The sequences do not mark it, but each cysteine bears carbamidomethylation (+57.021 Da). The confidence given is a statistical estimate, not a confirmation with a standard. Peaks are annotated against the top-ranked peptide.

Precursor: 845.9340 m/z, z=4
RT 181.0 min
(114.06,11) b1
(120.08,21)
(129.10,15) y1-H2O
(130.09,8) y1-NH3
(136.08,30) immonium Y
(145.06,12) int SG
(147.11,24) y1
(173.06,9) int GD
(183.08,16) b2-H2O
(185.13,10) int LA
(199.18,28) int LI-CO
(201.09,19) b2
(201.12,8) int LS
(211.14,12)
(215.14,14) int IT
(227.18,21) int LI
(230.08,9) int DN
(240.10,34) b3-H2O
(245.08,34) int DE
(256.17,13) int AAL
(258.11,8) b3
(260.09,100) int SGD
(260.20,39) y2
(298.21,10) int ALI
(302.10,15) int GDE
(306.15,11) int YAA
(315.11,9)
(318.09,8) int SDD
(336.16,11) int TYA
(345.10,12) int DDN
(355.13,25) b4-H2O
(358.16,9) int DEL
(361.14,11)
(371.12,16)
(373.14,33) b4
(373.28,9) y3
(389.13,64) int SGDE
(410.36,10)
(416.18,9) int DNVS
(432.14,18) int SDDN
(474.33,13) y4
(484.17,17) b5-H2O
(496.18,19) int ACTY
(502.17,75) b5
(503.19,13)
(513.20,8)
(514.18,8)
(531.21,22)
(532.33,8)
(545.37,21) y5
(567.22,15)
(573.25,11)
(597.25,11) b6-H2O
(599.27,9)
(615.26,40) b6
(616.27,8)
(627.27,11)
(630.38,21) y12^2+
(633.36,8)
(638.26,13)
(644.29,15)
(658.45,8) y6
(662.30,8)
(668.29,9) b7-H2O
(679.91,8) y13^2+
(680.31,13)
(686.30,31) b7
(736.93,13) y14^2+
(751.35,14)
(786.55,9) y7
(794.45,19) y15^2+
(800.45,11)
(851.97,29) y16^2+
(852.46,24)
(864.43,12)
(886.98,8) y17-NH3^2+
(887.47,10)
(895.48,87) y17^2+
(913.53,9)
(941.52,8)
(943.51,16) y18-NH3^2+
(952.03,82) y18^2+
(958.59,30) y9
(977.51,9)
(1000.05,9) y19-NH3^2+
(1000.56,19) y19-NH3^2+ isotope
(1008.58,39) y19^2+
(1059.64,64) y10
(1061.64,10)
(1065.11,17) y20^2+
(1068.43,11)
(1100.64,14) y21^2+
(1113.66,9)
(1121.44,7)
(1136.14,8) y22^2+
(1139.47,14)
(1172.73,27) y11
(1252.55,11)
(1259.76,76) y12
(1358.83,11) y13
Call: (+42.01)-ASGDELACTYAALILSDDNVSITGDKIATILK
Estimated probability: 0.99
Elemental formula: C146H242N36O53S | Precursor error: +0.0 ppm | Matched intensity: 79% | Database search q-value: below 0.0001 | Protein: Large ribosomal subunit protein P1 (DPMN_183119, A0A9D4DGM2) | Stretches of unproven order: C8-Y10, G24-D25

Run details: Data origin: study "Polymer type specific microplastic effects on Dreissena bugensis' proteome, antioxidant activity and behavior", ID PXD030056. Sample species: Dreissena rostriformis bugensis. Sample details: material: digestive gland. Proteins were cut into peptides with trypsin. Spectrometer: Q Exactive HF-X.